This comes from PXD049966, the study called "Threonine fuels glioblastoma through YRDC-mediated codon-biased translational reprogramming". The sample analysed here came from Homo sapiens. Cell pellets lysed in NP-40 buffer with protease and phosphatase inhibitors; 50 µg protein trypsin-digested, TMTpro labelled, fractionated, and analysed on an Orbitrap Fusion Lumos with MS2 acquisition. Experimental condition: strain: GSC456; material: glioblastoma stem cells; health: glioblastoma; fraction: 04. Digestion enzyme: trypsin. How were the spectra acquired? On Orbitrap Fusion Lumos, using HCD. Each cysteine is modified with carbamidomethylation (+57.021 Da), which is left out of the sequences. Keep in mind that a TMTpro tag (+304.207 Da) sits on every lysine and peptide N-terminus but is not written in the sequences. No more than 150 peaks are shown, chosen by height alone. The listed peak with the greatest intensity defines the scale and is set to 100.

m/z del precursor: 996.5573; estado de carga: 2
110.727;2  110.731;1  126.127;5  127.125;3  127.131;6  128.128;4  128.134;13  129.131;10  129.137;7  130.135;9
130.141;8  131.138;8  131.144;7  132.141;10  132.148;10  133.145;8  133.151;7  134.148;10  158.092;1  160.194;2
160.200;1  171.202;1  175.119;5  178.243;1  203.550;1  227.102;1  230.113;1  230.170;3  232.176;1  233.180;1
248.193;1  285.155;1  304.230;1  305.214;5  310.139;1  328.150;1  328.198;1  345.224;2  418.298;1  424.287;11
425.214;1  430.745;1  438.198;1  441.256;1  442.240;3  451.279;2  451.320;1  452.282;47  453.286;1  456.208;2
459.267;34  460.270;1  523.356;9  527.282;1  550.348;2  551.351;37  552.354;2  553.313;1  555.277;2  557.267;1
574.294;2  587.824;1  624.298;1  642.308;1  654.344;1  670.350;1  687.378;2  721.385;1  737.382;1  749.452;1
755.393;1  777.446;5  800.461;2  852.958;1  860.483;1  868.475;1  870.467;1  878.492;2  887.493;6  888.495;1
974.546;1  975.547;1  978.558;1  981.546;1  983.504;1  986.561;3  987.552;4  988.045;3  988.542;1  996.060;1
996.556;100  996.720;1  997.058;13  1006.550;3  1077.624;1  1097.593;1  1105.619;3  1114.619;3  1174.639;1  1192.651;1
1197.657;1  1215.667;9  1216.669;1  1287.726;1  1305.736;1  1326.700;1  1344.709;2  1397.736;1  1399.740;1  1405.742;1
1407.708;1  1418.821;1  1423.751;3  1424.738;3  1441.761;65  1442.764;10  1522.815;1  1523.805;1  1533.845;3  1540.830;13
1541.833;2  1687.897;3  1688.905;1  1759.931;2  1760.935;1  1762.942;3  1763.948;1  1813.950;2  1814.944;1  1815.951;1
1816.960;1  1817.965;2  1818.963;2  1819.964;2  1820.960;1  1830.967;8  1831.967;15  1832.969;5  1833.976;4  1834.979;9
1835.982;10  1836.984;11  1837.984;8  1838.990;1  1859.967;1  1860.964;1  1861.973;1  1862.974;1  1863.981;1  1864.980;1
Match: FVPETQVSLLDNGLR (99%)
Calculated mass: 1991.1012 Da
Share of listed intensity explained: 82%
Bond coverage: 13 of 14
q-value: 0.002
Species: Homo sapiens
Observed mass: 1991.100 Da
Cleavage: one end was not made by the enzyme
Order taken from the database: G13-L14
Ion assignments:
- y1 +R, 175.119
- y3 +GL, 345.224
- y4 +N, 459.267
- y5 +D, 574.294
- y6 +L, 687.378
- y7 +L, 800.461
- y8 +S, 887.493
- y9 +V, 986.561
- y10 +Q, 1114.619
- y11 +T, 1215.667
- y12 +E, 1344.709
- y13 +P, 1441.761
- y13^2+, 721.385
- y14 +V, 1540.830
- b1 +F, 452.282
- b2 +V, 551.351
- b4 +PE, 777.446
- b5 +T, 878.492
- b6 +Q, 1006.550
- b7 +V, 1105.619
- b8 +S, 1192.651
- b9 +L, 1305.736
- b10 +L, 1418.821
- b11 +D, 1533.845
- y1-NH3, 158.092
- y3-NH3, 328.198
- y4-H2O, 441.256
- y4-NH3, 442.240
- y5-NH3, 557.267
- y6-NH3, 670.350
- y8-NH3, 870.467
- y10-NH3, 1097.593
- y11-H2O, 1197.657
- y12-H2O, 1326.700
- y13-H2O, 1423.751
- y13-NH3, 1424.738
- y14-H2O, 1522.815
- y14-NH3, 1523.805
- b5-H2O, 860.483
- b8-H2O, 1174.639
- b9-H2O, 1287.726
- b13-NH3, 1687.897
- a1, 424.287
- a2, 523.356
- a4, 749.452
- a6, 978.558
- a7, 1077.624
- parent-H2O^2+, 987.552
- parent^2+, 996.556
- int PE, 227.102
- int TQ, 230.113
- int NGL, 285.155
- int PET-H2O, 310.139
- int PET, 328.150
- int PETQ, 456.208
- int PETQV, 555.277
- int PETQVS, 642.308
- tag ion, 305.214
- tag reporter, 126.127
- tag reporter, 127.125
- tag reporter, 127.131
- tag reporter, 128.128
- tag reporter, 128.134
- tag reporter, 129.131
- tag reporter, 129.137
- tag reporter, 130.135
- tag reporter, 130.141
- tag reporter, 131.138
- tag reporter, 131.144
- tag reporter, 132.141
- tag reporter, 132.148
- tag reporter, 133.145
- tag reporter, 133.151
- tag reporter, 134.148
- b1 iso1, 453.286
- y4 iso1, 460.270
- b2 iso1, 552.354
- y8 iso1, 888.495
- parent^2+ iso1, 997.058
- y11 iso1, 1216.669
- y13 iso1, 1442.764
- y14 iso1, 1541.833
- b13-NH3 iso1, 1688.905